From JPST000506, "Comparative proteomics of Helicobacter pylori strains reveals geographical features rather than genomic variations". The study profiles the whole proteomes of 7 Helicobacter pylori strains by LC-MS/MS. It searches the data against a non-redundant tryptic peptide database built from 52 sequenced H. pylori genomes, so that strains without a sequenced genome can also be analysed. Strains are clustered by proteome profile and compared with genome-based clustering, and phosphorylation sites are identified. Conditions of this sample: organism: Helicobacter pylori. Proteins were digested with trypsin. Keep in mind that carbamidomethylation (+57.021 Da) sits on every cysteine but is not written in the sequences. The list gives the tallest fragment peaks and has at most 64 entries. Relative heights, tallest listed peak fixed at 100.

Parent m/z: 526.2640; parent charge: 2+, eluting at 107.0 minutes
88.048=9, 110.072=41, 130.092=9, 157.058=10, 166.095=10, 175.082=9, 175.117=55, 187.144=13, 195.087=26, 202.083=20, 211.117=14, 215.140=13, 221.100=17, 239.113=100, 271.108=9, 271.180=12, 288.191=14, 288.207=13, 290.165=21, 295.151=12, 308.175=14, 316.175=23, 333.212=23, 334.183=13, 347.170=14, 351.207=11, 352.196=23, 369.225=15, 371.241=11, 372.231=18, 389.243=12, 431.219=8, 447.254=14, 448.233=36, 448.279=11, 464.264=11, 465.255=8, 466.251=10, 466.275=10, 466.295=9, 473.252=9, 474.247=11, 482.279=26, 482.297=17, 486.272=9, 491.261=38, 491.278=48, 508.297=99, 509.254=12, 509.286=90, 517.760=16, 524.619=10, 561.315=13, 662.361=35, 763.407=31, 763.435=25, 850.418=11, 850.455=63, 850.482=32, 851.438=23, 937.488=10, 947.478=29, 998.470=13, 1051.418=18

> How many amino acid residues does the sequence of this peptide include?
Residue count: 10.

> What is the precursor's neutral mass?
The value is 1050.513 Da, the product of (m/z − 1.00728) and 2.

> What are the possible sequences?
NSSTTLDSVK
Confidence: high

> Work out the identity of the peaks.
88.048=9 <none>, 110.072=41 <none>, 130.092=9 <none>, 157.058=10 <none>, 166.095=10 <none>, 175.082=9 <none>, 175.117=55 <none>, 187.144=13 <none>, 195.087=26 <none>, 202.083=20 <b2>, 211.117=14 <none>, 215.140=13 <none>, 221.100=17 <none>, 239.113=100 <none>, 271.108=9 <b3-H2O>, 271.180=12 <none>, 288.191=14 <none>, 288.207=13 <none>, 290.165=21 <none>, 295.151=12 <none>, 308.175=14 <none>, 316.175=23 <none>, 333.212=23 <y3>, 334.183=13 <none>, 347.170=14 <none>, 351.207=11 <none>, 352.196=23 <none>, 369.225=15 <none>, 371.241=11 <none>, 372.231=18 <none>, 389.243=12 <none>, 431.219=8 <y4-NH3>, 447.254=14 <none>, 448.233=36 <y4>, 448.279=11 <none>, 464.264=11 <none>, 465.255=8 <none>, 466.251=10 <none>, 466.275=10 <none>, 466.295=9 <none>, 473.252=9 <none>, 474.247=11 <none>, 482.279=26 <none>, 482.297=17 <none>, 486.272=9 <none>, 491.261=38 <none>, 491.278=48 <none>, 508.297=99 <none>, 509.254=12 <none>, 509.286=90 <none>, 517.760=16 <parent-NH3++>, 524.619=10 <none>, 561.315=13 <y5>, 662.361=35 <y6>, 763.407=31 <y7>, 763.435=25 <none>, 850.418=11 <none>, 850.455=63 <y8>, 850.482=32 <none>, 851.438=23 <none>, 937.488=10 <y9>, 947.478=29 <none>, 998.470=13 <none>, 1051.418=18 <none>

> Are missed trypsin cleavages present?
Count: 0.

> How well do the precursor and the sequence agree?
The m/z calculates to 526.2669, so the error is -5.6 ppm.

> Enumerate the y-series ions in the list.
y3, y4, y5, y6, y7, y8 and y9.